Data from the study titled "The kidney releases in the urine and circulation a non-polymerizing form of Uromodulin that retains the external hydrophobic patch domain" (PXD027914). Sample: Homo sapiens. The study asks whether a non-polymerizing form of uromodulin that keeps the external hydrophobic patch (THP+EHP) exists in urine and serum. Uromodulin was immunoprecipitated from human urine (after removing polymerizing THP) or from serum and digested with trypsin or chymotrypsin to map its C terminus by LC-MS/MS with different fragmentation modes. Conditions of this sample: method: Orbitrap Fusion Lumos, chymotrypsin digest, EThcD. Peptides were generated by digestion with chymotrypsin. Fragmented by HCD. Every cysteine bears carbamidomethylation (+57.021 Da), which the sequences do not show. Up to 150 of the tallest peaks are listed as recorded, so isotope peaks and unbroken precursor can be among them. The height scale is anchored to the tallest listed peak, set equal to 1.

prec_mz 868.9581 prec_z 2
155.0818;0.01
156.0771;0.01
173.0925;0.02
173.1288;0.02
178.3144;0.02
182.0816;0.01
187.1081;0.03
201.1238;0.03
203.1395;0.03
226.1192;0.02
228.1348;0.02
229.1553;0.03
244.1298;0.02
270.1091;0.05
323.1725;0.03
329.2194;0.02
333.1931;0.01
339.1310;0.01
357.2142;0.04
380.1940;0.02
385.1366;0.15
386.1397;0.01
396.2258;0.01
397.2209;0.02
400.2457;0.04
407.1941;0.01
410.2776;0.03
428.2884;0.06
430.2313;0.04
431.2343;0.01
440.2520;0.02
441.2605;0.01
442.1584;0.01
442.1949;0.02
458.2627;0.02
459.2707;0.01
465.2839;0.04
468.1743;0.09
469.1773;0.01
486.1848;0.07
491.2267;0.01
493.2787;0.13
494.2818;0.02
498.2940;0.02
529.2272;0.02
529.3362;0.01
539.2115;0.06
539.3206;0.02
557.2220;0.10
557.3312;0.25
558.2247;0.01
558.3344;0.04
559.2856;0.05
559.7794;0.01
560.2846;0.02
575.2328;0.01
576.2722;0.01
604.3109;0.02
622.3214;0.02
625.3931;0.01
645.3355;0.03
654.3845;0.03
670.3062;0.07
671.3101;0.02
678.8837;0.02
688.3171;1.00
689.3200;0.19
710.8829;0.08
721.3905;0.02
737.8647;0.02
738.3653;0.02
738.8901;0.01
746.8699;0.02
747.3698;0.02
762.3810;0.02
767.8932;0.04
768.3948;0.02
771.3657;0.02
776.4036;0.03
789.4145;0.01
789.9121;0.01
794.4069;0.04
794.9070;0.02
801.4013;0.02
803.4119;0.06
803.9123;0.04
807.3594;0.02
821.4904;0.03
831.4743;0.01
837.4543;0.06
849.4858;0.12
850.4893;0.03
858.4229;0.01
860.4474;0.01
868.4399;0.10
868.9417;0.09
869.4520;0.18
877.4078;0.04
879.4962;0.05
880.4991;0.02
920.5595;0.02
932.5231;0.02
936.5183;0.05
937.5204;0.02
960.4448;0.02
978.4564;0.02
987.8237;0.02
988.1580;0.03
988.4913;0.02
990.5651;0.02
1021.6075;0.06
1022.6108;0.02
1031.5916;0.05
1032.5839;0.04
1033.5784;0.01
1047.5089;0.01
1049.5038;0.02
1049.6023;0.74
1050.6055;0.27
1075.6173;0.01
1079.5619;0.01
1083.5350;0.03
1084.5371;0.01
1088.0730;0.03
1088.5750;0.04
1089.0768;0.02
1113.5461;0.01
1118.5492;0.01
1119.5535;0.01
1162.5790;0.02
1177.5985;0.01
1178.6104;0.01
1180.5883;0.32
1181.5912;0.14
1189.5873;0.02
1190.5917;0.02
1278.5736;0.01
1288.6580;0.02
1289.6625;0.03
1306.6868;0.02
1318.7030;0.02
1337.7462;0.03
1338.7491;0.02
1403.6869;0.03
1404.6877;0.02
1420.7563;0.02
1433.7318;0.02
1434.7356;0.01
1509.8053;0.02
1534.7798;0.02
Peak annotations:
ion	m/z
y7	688.3171
b10	1049.6023
y12	1180.5883
b10 iso1	1050.6055
b5	557.3312
y7 iso1	689.3200
int. PGDD	385.1366
y12 iso1	1181.5912
int. PPQGI	493.2787
int. PGDDTA	557.2220
int. PGDDT	486.1848
y7-H2O	670.3062
a10	1021.6075
b16++	803.4119
b4	428.2884
b10-H2O	1031.5916
b9	936.5183
int. PGD	270.1091
b8	879.4962
b5 iso1	558.3344
b16-H2O++	794.4069
b16++ iso1	803.9123
b15++	767.8932
int. KVE	357.2142
y2	203.1395
y11	1083.5350
b4-H2O	410.2776
b6	654.3845
int. PPQ	323.1725
b2	201.1238
int. TA	173.0925
a10 iso1	1022.6108
y8	801.4013
a2	173.1288
b16-H2O++ iso1	794.9070
int. PQ	226.1192
b15++ iso1	768.3948
y12-H2O	1162.5790
b8++	440.2520
int. PPQGI iso1	494.2818
int. PPQG	380.1940
b5-H2O	539.3206
b14	1433.7318
b3	329.2194
b15	1534.7798
b13	1318.7030
b9 iso1	937.5204
b8 iso1	880.4991
y7-H2O iso1	671.3101
a5	529.3362
int. PGDDTA iso1	558.2247
y11 iso1	1084.5371
b14 iso1	1434.7356
int. PQGI	396.2258
p-NH3++	860.4474
y9	858.4229
int. PGDD iso1	386.1397
int. PG	155.0818
Leading candidate: SLKVEPPQGIPGDDTAL - 99%
PTMs: none
Formula: C76H125N19O27
Monoisotopic mass: 1735.8992 Da
Precursor error: +1.4 ppm
Explained intensity: 65%
Bonds covered: 12 of 16
Protein match: Vitelline membrane outer layer protein 1 homolog (VMO1, Q7Z5L0)
Species: Homo sapiens
Measured neutral mass: 1735.902 Da
Order not shown by the fragments: S1-L2, P7-Q8, P11-D13